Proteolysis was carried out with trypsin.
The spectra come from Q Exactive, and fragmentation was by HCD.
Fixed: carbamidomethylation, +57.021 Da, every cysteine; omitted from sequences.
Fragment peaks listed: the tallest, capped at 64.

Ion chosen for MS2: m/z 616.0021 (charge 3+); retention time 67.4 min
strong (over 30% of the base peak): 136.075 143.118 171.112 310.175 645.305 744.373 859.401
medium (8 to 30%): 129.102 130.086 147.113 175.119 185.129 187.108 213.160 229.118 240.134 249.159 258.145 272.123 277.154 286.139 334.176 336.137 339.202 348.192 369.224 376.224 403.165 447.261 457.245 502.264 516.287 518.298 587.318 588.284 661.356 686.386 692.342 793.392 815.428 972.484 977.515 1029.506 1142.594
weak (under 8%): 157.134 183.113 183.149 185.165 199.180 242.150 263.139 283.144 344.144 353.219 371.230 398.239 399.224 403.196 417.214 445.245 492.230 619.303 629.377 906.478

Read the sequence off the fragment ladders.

The precursor ion (m/z 616.0021, charge 3+) has a neutral mass of 1844.984 Da.

The y series is read from the C-terminus and starts from water plus a proton (19.018):
y1 147.113: +128.095 = K
y2 310.175: +163.062 = Y
y3 457.245: +147.070 = F
y4 588.284: +131.039 = M
y5 645.305: +57.021 = G
y6 744.373: +99.068 = V
y7 859.401: +115.028 = D
y8 972.484: +113.083 = L/I
y9 1029.506: +57.022 = G
y10 1142.594: +113.088 = L/I
Step from the final y ion to the whole peptide (MH+): 703.40 = an open gap

b ladder, read from the N-terminal end, beginning with a proton (1.007):
b2 171.112: +170.105 = a gap that fits A + V, or G + L/I (order open)
b3 334.176: +163.064 = Y
b4 447.261: +113.085 = L/I
b5 518.298: +71.037 = A

Given the precursor mass, the b ion at 518.298 and the y ion at 1142.594 break bonds that are 186.11 apart: a gap that fits S + V (order open)

What the steps support is {170.105}YLA{186.11}LGLDVGMFYK; they leave the rest open. Any L could be I.

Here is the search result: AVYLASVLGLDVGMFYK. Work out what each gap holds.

AV weighs 170.106, for the gap of 170.105.
SV weighs 186.100, for the gap of 186.11.
Calculated mass 1844.975 Da; observed 1844.984 Da.

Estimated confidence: 0.99
Ions assigned: y1-H2O = 129.102; y1-NH3 = 130.086; imm. Y = 136.075; a2 = 143.118; y1 = 147.113; LA-CO internal = 157.134; b2 = 171.112; LA internal = 185.129; VL-CO internal = 185.165; SV internal = 187.108; VL internal = 213.160; LD internal = 229.118; ASV-H2O internal = 240.134; YL-CO internal = 249.159; ASV internal = 258.145; VY internal = 263.139; DVG internal = 272.123; YL internal = 277.154; GLD internal = 286.139; y2 = 310.175; b3 = 334.176; GMF internal = 336.137; YLA internal = 348.192; LASV internal = 371.230; VYL internal = 376.224; LGLD internal = 399.224; DVGM internal = 403.165; b4 = 447.261; y3 = 457.245; b5 = 518.298; b6-H2O = 587.318; y4 = 588.284; y5 = 645.305; b7-H2O = 686.386; y6 = 744.373; y7 = 859.401; y8 = 972.484; y9 = 1029.506; y10 = 1142.594